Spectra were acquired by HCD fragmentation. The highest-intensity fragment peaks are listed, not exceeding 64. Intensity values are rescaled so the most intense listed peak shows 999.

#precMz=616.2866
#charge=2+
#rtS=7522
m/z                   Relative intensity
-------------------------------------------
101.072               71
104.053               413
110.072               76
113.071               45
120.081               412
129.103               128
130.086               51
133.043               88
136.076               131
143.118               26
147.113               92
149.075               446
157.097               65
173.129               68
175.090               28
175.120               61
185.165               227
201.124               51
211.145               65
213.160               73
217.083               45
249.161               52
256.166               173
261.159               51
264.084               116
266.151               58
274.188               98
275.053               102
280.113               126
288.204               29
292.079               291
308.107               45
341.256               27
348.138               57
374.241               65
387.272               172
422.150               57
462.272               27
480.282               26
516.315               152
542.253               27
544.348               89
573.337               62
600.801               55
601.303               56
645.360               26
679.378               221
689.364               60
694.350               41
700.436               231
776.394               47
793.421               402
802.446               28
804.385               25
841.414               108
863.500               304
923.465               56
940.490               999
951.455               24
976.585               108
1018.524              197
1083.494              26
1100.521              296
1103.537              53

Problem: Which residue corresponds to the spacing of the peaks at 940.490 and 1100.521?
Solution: Subtraction gives 160.031, which matches the residue mass of cysteine (C) with carbamidomethylation (160.031).

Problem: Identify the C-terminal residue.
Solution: The residue is valine (V).

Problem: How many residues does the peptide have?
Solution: 9 residues long.

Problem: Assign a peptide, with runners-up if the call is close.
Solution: {"MC(cam)FNYEIRV": "99%"}

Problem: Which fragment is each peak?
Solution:
m/z 940.490: y7
m/z 104.053: immonium M
m/z 120.081: immonium F
m/z 793.421: y6
m/z 1100.521: y8
m/z 292.079: b2
m/z 679.378: y5
m/z 387.272: y3
m/z 516.315: y4
m/z 136.076: immonium Y
m/z 280.113: internal C(cam)F-28
m/z 264.084: a2
m/z 274.188: y2
m/z 133.043: immonium C(cam)
m/z 422.150: internal C(cam)FN
m/z 923.465: y7-17
m/z 776.394: y6-17
m/z 308.107: internal C(cam)F
m/z 542.253: y8-17^2+
m/z 1083.494: y8-17